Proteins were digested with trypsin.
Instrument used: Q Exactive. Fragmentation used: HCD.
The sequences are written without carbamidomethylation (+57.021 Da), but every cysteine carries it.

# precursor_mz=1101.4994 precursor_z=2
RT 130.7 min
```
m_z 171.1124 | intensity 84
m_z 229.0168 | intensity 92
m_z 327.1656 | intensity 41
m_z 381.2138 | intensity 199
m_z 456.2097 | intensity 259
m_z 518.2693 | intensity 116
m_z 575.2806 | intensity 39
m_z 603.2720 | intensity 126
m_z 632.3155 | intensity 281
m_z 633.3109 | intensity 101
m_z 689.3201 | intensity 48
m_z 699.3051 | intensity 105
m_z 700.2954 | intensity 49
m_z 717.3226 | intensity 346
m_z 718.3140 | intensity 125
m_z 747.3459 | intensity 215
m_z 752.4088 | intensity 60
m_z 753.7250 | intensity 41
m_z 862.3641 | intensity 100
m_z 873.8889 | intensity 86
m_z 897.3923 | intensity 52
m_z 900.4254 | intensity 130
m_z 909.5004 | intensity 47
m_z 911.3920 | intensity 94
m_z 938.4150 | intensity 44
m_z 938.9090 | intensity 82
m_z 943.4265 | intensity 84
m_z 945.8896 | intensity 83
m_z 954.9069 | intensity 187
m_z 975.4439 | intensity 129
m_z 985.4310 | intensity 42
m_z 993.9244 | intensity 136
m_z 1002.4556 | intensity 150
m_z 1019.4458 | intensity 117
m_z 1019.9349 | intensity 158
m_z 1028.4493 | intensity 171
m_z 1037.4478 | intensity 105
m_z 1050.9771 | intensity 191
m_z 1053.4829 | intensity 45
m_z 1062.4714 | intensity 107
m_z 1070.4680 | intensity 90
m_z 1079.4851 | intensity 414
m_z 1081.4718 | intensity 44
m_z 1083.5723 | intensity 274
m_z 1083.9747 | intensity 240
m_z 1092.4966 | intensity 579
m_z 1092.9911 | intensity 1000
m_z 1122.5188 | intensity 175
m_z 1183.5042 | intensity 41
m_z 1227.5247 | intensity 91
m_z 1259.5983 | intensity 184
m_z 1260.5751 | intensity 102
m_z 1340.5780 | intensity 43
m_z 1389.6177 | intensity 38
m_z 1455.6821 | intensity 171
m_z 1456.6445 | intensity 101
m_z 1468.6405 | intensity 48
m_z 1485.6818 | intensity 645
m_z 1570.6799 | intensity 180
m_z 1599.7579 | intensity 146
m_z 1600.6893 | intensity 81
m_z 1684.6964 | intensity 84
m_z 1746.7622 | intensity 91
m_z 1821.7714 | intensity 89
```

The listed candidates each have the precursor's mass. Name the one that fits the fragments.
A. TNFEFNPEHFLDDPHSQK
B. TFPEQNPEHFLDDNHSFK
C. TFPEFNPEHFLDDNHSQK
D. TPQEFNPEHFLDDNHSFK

Best fit: D

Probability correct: 0.99
Ions assigned:
a2+: 171.1124
b3+: 327.1656
y3+: 381.2138
b4+: 456.2097
y4+: 518.2693
a5+: 575.2806
b5+: 603.2720
y5+: 632.3155
a6+: 689.3201
b6-H2O+: 699.3051
b6-NH3+: 700.2954
b6+: 717.3226
y6+: 747.3459
y7+: 862.3641
y14++: 873.8889
b15++: 911.3920
y15++: 938.4150
y15++ isotope: 938.9090
b8+: 943.4265
b16-H2O++: 945.8896
b16++: 954.9069
y8+: 975.4439
y16-NH3++: 993.9244
y16++: 1002.4556
b17-H2O++: 1019.4458
b17-NH3++: 1019.9349
b17++: 1028.4493
y17++: 1050.9771
b9-H2O+: 1062.4714
parent-H2O++: 1092.4966
parent-NH3++: 1092.9911
y9+: 1122.5188
b10+: 1227.5247
y10+: 1259.5983
b12+: 1455.6821
y12-NH3+: 1468.6405
y12+: 1485.6818
b13+: 1570.6799
b14+: 1684.6964
y14+: 1746.7622
b15+: 1821.7714